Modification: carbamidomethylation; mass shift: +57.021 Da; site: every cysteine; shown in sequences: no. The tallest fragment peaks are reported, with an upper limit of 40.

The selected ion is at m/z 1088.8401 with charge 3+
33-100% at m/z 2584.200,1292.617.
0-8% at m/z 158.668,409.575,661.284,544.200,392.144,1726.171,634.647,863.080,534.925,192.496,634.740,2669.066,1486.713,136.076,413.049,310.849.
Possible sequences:
- (ac)-AVEVQEQWPCLPAAGCPGPLGGPVAACGMSR (60%)
- anything else (40%)
Observed mass: 3263.498 Da
What each peak is: b25+ 2584.20

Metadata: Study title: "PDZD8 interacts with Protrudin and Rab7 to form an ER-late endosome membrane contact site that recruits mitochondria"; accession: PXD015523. Organism of origin: Homo sapiens. Recorded for this sample: strain: HCT116; material: cells; treatment: DSP crosslinking; extract: immunoprecipitation, on-bead tryptic digest. The peptides result from digestion with trypsin. Note that the instrument was Q Exactive Plus. Peaks come from MaxQuant's processed lists, in which most multiply charged fragments are given as 1+.